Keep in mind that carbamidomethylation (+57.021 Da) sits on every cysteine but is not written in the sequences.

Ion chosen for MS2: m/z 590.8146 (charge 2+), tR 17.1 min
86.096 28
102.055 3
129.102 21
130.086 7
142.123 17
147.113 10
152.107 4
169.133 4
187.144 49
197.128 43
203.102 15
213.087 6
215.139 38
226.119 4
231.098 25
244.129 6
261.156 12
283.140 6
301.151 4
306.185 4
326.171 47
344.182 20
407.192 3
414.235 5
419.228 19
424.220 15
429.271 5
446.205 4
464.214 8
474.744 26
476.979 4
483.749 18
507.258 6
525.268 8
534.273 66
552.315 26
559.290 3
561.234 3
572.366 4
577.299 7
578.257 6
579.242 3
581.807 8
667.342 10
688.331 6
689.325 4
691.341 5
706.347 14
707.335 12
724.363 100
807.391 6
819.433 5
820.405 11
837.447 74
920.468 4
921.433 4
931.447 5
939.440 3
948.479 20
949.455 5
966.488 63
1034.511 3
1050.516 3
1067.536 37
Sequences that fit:
  ITEIGDKYNK	confident, 99%
PTMs: none
Monoisotopic mass: 1179.6136 Da
Precursor mass error: +0.9 ppm
Share of listed intensity explained: 88%
Bonds covered: 9 of 9
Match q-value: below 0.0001
Source protein: NADP-dependent oxidoreductase domain-containing protein (KIW84_055380, A0A9D4X078)
Taxon: Pisum sativum
Marked peaks: 86.096 is imm. L/I; 102.055 is imm. E; 129.102 is y1-H2O; 130.086 is y1-NH3; 147.113 is y1; 187.144 is a2; 197.128 is b2-H2O; 203.102 is int TE-CO; 213.087 is int TE-H2O; 215.139 is b2; 231.098 is int TE; 244.129 is y2-NH3; 261.156 is y2; 301.151 is int GDK; 326.171 is b3-H2O; 344.182 is b3; 407.192 is y3-NH3; 414.235 is int IGDK; 419.228 is y7++; 424.220 is y3; 464.214 is int GDKY; 474.744 is y8-H2O++; 483.749 is y8++; 525.268 is y9-H2O++; 534.273 is y9++; 552.315 is y4; 581.807 is parent-H2O++; 667.342 is y5; 706.347 is y6-H2O; 707.335 is y6-NH3; 724.363 is y6; 819.433 is y7-H2O; 837.447 is y7; 920.468 is b8; 948.479 is y8-H2O; 949.455 is y8-NH3; 966.488 is y8; 1034.511 is b9; 1050.516 is y9-NH3; 1067.536 is y9

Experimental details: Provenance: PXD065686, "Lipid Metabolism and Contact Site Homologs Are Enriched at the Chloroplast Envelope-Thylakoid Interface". The sample originates from Lathyrus oleraceus. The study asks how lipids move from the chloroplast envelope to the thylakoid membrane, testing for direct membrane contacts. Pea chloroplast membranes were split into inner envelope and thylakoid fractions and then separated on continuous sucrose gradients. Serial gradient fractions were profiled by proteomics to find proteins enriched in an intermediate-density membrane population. The sample: material: chloroplast membrane fraction; extract: sucrose gradient membrane fraction, in-gel tryptic digest. enzyme=trypsin. The data come from Orbitrap Eclipse.